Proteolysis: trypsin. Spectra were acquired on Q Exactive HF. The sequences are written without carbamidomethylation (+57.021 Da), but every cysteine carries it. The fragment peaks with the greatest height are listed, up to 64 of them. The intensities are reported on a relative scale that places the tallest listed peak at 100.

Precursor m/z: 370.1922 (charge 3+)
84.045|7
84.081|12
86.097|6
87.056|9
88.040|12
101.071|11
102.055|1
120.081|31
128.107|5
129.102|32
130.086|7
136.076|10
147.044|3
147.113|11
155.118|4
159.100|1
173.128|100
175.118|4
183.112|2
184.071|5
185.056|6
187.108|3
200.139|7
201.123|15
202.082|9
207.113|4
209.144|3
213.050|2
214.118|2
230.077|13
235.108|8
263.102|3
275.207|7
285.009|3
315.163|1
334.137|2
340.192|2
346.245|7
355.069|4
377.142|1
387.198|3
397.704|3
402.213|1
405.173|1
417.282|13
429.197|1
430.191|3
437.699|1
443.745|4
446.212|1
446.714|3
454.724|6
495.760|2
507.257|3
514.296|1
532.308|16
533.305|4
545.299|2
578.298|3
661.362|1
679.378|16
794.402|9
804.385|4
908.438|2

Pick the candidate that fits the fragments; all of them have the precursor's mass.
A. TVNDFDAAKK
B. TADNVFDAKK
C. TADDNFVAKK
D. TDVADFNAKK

Answer: A

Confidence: high, 99%
Peak identities:
84.08  imm(K-NH3)
87.06  imm(N)
88.04  imm(D)
120.08  imm(F)
129.10  y1-H2O
130.09  y1-NH3
147.11  y1
173.13  a2
183.11  b2-H2O
200.14  int. AK
201.12  b2
202.08  int. ND-CO
209.14  y4++
214.12  int. VN
230.08  int. ND
235.11  int. DF-CO
263.10  int. DF
275.21  y2
315.16  b3
334.14  int. FDA
340.19  y6++
346.25  y3
397.70  y7++
405.17  int. FDAA
417.28  y4
430.19  b4
446.21  y8-NH3++
454.72  y8++
514.30  y5-H2O
532.31  y5
661.36  y6-H2O
679.38  y6
794.40  y7
908.44  y8